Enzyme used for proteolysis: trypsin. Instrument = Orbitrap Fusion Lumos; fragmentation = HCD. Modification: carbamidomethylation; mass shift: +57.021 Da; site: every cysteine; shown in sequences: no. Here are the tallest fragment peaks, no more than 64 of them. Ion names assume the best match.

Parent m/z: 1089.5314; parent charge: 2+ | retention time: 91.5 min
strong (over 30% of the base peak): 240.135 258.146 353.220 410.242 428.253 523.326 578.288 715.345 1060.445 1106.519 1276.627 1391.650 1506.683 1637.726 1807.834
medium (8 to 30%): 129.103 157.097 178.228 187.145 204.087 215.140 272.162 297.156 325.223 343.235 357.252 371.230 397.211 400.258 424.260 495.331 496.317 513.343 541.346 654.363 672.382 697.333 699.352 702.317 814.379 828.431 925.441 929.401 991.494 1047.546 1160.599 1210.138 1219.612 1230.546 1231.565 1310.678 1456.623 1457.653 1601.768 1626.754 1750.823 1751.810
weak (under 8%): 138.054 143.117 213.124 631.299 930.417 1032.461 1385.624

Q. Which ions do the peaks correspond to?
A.
- y5, 578.288
- y6 +H, 715.345
- y7 +L, 828.431
- y8 +Y, 991.494
- y9 +D, 1106.519
- y10 +I, 1219.612
- y11 +G, 1276.627
- y12 +D, 1391.650
- y13 +D, 1506.683
- y14 +M, 1637.726
- y15 +I, 1750.823
- y16 +G, 1807.834
- b2 +GV, 157.097
- b3 +T, 258.146
- b4 +I, 371.230
- b5 +G, 428.253
- b6 +I, 541.346
- b7 +M, 672.382
- y6-H2O, 697.333
- b3-H2O, 240.135
- b4-H2O, 353.220
- b5-H2O, 410.242
- b6-H2O, 523.326
- b7-H2O, 654.363
- a2, 129.103
- a4, 343.235
- a5, 400.258
- a6, 513.343
- int(TI-CO), 187.145
- int(TI), 215.140
- int(TIG), 272.162
- int(PDLA), 397.211

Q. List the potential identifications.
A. GVTIGIMDDGIDYLHPDLAY 0.99

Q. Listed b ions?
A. b2, b3, b4, b5, b6 and b7.

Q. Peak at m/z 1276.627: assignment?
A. The identity of the m/z 1276.627 peak is y11: the last 11 residues (GIDYLHPDLAY), charge 1+.